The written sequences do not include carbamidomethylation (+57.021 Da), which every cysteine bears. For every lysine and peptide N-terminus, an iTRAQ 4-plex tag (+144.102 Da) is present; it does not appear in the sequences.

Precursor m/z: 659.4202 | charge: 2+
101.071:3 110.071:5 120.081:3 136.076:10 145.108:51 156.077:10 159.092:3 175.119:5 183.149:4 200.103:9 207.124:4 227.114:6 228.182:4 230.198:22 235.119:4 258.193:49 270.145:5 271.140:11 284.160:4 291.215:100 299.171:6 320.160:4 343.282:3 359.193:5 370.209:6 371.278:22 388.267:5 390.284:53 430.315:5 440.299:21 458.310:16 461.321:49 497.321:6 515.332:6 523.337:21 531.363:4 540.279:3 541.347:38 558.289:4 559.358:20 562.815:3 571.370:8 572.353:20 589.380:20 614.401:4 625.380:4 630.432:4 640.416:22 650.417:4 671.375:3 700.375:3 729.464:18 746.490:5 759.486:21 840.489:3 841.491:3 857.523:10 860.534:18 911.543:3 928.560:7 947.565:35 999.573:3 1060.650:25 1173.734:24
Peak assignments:
y1 291.215
y2 390.284
y3 461.321
y4 589.380
y6 759.486
y7 860.534
y8 947.565
y9 1060.650
b1 258.193
b2 371.278
b3 458.310
b4 559.358
b6 729.464
b7 857.523
b8 928.560
y4-H2O 571.370
y4-NH3 572.353
b3-H2O 440.299
b4-H2O 541.347
b5-H2O 640.416
b7-NH3 840.489
a1 230.198
a2 343.282
a3 430.315
a4 531.363
p-H2O 2+ 650.417
int. AQ 200.103
int. AQA 271.140
int. VAQ 299.171
int. STVA 359.193
int. VAQA 370.209
immonium Q 101.071
cleaved tag 145.108
b7-NH3 isotope 841.491
Putative peptide: LLSTVAQAVK - 0.99
Mods: only the fixed ones
Chemical formula: C54[13C]6H108N14[15N]2O16
Monoisotopic mass: 1316.8271 Da
Bonds covered: 8 of 9
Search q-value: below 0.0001
Protein match: Protein disulfide-isomerase A5 (Pdia5, Q921X9)
Precursor neutral mass: 1316.826 Da

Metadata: In terms of species, the sample is from Mus musculus. Proteins were proteolysed with trypsin. Instrument: Q Exactive.